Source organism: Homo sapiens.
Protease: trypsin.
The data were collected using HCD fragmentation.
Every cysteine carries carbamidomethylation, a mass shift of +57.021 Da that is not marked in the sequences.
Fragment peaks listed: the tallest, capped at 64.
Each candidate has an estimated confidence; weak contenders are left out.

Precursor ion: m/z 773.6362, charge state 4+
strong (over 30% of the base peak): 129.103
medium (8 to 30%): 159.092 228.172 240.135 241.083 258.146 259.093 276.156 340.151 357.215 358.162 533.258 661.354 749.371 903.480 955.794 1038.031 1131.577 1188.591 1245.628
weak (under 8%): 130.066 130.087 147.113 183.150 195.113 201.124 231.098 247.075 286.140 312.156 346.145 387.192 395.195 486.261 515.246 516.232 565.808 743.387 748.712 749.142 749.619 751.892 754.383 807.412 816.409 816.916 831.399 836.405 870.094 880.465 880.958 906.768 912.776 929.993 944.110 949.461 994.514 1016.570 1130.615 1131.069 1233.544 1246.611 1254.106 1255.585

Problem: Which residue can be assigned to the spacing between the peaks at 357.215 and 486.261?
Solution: The residue mass of glutamate (E) is 129.043, which matches the gap of 129.046.

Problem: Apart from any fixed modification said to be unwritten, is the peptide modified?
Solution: Nope.

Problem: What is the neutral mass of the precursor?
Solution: The value is 3090.516 Da, the product of (m/z − 1.00728) and 4.

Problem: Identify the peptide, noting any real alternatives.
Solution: VKEEVMDWSEVKEEKDNLEIKQEEK (very strong)

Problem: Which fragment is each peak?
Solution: 147.113 y1 +K | 276.156 y2 +E | 533.258 y4 +QE | 661.354 y5 +K | 903.480 y7 +EI | 1016.570 y8 +L | 1130.615 y9 +N | 565.808 y9++ | 1245.628 y10 +D | 751.892 y12++ +EK | 816.409 y13++ +E | 880.465 y14++ +K | 929.993 y15++ +V | 994.514 y16++ +E | 1038.031 y17++ +S | 1131.069 y18++ +W | 754.383 y18+++ | 1188.591 y19++ +D | 1254.106 y20++ +M | 836.405 y20+++ | 228.172 b2 +VK | 357.215 b3 +E | 486.261 b4 +E | 831.399 b7 +VMD | 1233.544 b10 +WSE | 129.103 y1-H2O | 130.087 y1-NH3 | 258.146 y2-H2O | 130.066 y2-NH3++ | 387.192 y3-H2O | 515.246 y4-H2O | 516.232 y4-NH3 | 743.387 y12-NH3++ | 807.412 y13-H2O++ | 231.098 internal-EE-CO | 241.083 internal-EE-H2O | 247.075 internal-MD | 259.093 internal-EE | 340.151 internal-EEV-H2O | 346.145 internal-VMD | 358.162 internal-EEV | 159.092 imm W | 816.916 y13++ isotope | 1131.577 y18++ isotope

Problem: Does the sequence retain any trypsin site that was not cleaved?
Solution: Total missed: 4 (after K2, K12, K15 and K21).

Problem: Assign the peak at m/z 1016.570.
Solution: Ion y8 is the peak at m/z 1016.570: the last 8 residues (LEIKQEEK), charge 1+.

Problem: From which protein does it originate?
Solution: Box C/D snoRNA protein 1 (ZNHIT6, Q9NWK9), residues 142 to 166.

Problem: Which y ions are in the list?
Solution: y1, y2, y4, y5, y7, y8, y9, y10, y12, y13, y14, y15, y16, y17, y18, y19 and y20.